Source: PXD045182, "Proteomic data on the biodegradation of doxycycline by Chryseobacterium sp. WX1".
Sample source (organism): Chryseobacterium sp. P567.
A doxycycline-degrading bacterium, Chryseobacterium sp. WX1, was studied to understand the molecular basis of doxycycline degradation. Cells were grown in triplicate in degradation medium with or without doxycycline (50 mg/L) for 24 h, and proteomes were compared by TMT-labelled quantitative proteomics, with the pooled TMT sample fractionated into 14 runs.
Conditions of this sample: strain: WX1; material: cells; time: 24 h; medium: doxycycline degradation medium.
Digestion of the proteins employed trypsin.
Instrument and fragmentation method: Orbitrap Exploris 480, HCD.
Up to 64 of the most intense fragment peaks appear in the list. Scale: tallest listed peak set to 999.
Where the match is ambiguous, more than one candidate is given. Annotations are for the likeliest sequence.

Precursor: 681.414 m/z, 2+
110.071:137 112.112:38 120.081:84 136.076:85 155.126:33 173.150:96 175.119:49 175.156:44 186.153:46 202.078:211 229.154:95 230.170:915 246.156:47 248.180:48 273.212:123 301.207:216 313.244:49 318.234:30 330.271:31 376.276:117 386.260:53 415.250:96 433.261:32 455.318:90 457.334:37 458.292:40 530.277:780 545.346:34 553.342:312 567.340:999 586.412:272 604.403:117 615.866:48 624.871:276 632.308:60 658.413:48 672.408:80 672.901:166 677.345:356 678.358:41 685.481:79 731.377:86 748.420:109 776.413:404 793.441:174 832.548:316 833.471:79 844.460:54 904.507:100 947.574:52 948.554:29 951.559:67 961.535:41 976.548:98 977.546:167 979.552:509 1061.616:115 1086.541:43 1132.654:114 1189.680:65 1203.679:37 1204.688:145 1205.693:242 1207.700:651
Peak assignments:
229.154: y2
586.412: y3
685.481: y4
832.548: y5
947.574: y6
1061.616: y7
301.207: b1
415.250: b2
530.277: b3
677.345: b4
776.413: b5
567.340: b6^2
615.866: b7^2
273.212: a1
748.420: a5
672.408: precursor-H2O^2
672.901: precursor-NH3^2
455.318: internal-K(tmt)P
457.334: internal-VK(tmt)
604.403: internal-FVK(tmt)
120.081: imm. F
230.170: tag ion
Candidates, best first: {"(tmt)-ANDFVK(tmt)PL": "99%"}
Molecular formula: C58[13C]8H106N12[15N]2O16
Theoretical neutral mass: 1360.8120 Da
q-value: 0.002
Measured neutral mass: 1360.813 Da